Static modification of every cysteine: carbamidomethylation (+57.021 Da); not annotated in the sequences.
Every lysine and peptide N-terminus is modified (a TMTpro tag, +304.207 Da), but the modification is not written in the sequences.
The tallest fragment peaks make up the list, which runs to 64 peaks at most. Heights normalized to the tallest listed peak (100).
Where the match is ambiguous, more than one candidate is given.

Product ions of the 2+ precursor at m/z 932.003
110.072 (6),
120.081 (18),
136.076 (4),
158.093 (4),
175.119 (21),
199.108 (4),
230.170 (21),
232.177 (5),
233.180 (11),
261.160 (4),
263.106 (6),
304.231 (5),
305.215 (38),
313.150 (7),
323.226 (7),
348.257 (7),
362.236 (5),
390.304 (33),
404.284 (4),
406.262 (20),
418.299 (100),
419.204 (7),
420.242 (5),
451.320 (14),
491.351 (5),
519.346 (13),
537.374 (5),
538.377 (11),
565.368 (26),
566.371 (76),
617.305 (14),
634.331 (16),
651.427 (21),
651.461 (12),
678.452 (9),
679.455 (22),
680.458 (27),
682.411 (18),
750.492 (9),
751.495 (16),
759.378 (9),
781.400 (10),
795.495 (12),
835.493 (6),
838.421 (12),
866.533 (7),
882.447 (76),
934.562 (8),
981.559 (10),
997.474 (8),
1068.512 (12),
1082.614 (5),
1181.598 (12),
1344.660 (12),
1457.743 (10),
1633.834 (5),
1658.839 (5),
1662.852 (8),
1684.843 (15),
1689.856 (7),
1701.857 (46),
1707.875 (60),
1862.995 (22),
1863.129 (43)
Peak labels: 175.119 y1 +R, 634.331 y5, 781.400 y6 +F, 882.447 y7 +T, 997.474 y8 +D, 1068.512 y9 +A, 1181.598 y10 +L, 1344.660 y11 +Y, 1457.743 y12 +L, 406.262 b1 +T, 519.346 b2 +L, 682.411 b3 +Y, 795.495 b4 +L, 866.533 b5 +A, 981.559 b6 +D, 1082.614 b7 +T, 158.093 y1-NH3, 419.204 y3-NH3, 617.305 y5-NH3, 491.351 a2, 1862.995 parent, 313.150 int. PTN, 120.081 imm. F, 136.076 imm. Y, 305.215 whole tag
Possible peptides:
  TLYLADTFPTNFR (very strong)
PTMs: only the fixed ones
Chemical formula: C81[13C]7H132N18[15N]2O24
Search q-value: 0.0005
Species: Homo sapiens
Measured neutral mass: 1861.991 Da
Order not fixed by the main ion series: P9-F12

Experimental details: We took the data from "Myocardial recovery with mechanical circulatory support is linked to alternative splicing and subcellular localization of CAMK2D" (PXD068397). Organism: Homo sapiens. Proteins were digested with trypsin. Instrument of acquisition: Q Exactive HF-X. Peaks come from MaxQuant's processed lists, in which most multiply charged fragments are given as 1+.